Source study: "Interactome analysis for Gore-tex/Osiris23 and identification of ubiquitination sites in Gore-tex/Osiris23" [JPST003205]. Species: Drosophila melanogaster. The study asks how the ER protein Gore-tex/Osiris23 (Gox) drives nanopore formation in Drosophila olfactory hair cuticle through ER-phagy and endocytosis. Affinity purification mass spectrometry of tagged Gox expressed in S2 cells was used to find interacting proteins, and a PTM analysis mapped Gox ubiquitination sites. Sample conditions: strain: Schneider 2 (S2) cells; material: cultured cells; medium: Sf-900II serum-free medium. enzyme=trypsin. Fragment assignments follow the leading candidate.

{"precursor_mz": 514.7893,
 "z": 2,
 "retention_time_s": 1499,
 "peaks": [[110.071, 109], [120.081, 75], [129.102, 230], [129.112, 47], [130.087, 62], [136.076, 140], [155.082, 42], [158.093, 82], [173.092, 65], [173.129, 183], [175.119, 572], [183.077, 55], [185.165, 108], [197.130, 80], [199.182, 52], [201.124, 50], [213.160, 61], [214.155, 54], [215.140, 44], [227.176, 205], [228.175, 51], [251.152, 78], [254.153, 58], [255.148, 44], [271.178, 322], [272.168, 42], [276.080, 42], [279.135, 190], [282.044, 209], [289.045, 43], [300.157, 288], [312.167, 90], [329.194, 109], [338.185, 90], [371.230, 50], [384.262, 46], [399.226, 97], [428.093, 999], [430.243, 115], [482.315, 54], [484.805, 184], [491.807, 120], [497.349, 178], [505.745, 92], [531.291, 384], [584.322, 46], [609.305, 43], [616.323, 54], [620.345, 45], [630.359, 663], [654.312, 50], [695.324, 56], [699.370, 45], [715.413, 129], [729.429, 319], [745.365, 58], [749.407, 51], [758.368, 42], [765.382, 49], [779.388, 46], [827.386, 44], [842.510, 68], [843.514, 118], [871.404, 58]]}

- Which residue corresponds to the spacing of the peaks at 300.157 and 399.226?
  Gap 99.069: valine (V), residue mass 99.068.

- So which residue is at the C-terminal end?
  The residue is arginine (R).

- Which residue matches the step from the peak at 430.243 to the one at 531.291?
  The two peaks differ by 101.048; this matches threonine (T), residue mass 101.048.

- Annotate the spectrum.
  158.093 y1-NH3 | 175.119 y1 | 300.157 b3 | 312.167 y3-NH3 | 329.194 y3 | 371.230 a4 | 399.226 b4 | 430.243 y4 | 531.291 y5 | 630.359 y6 | 729.429 y7 | 842.510 y8

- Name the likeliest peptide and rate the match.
  1. ADIVVTTPGR | almost certain, 99%

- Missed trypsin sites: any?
  The peptide contains none.

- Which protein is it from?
  Probable ATP-dependent RNA helicase Dbp73D (Dbp73D, P26802), residues 274 to 283.

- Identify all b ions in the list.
  b3 and b4.

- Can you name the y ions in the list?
  y1, y3, y4, y5, y6, y7 and y8.